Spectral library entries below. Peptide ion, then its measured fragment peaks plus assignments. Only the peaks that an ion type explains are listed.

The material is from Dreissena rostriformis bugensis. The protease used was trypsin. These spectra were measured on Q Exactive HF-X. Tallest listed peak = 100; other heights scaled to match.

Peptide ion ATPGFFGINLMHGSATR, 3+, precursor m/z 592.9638
104.0532	16	immonium M
110.0717	71	immonium H
120.0809	100	immonium F
145.0970	17	a2
155.0817	58	b2-18
173.0919	17	b2
175.1189	23	y1
216.0981	19	int(GSA)
237.1239	38	y5-18^2+
302.1500	22	int(PGF)
314.6610	19	y6^2+
491.2581	46	y5
628.3214	40	y6
652.3273	24	y12^2+
754.3762	22	y14^2+
759.3606	28	y7
872.4407	15	y8
986.4784	29	y9
Estimated probability: 0.99